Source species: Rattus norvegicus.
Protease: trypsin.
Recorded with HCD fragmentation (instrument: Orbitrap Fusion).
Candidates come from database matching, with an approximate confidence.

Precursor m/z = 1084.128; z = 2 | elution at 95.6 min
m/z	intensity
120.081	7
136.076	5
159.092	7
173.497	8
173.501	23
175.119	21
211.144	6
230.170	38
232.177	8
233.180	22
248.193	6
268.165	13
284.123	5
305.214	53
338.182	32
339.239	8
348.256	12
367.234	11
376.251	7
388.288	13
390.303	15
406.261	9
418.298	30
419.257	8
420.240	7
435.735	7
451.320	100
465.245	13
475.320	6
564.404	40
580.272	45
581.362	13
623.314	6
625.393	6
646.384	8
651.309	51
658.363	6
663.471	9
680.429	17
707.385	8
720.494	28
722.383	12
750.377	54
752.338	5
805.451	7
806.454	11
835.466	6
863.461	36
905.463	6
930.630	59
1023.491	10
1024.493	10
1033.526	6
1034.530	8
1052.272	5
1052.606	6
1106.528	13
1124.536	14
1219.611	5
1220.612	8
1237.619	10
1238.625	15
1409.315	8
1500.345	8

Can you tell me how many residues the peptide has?
The peptide is 14 residues long.

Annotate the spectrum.
211.144 → internal LP
268.165 → internal PLG
305.214 → whole tag
367.234 → internal PLGV
451.320 → y1
465.245 → b1
564.404 → y2
580.272 → b2
623.314 → a3
651.309 → b3
663.471 → y3
720.494 → y4
722.383 → a4
750.377 → b4
835.466 → a5
863.461 → b5
930.630 → y6
1023.491 → b6
1024.493 → b6 iso1
1106.528 → b7-H2O
1124.536 → b7
1219.611 → b8-H2O
1237.619 → b8
1238.625 → b8 iso1

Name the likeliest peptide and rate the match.
(tmtpro)-C(cam)DAVLC(cam)TLPLGVLK(tmtpro)
Reliability: very high
Next best: n/a

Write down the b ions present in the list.
b1, b2, b3, b4, b5, b6, b7 and b8.